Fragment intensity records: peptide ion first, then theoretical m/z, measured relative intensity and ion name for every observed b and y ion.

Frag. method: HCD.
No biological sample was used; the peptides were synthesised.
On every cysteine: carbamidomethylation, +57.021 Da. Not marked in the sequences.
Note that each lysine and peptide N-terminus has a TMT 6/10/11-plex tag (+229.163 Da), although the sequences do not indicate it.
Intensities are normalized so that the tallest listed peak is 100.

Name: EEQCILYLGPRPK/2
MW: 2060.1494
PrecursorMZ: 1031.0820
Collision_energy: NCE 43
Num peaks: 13
359.213 57 b1
376.276 25 y1
473.328 100 y2
488.255 39 b2
616.314 30 b3
726.482 7 y4
776.345 42 b4
783.504 12 y5
889.429 24 b5
896.588 11 y6
1002.513 20 b6
1165.576 7 b7
1172.735 5 y8

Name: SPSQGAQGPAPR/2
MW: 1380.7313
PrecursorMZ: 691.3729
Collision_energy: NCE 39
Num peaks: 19
175.119 18 y1
272.172 14 y2
317.202 100 b1
440.262 8 y4
497.283 14 y5
501.287 8 b3
533.275 12 y11 2+
625.342 5 y6
629.346 12 b4
686.367 15 b5
696.379 5 y7
753.400 17 y8
757.404 14 b6
881.459 7 y9
885.463 21 b7
942.484 23 b8
968.491 12 y10
1065.544 97 y11
1110.574 12 b10

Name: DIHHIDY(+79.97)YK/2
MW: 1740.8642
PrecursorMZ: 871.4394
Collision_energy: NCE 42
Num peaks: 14
345.197 100 b1
376.276 28 y1
458.281 48 b2
480.759 2 b6 2+
539.339 9 y2
574.273 6 y6 2+
595.340 51 b3
732.399 21 b4
782.369 15 y3
845.483 6 b5
897.396 14 y4
960.510 10 b6
1010.480 12 y5
1147.539 6 y6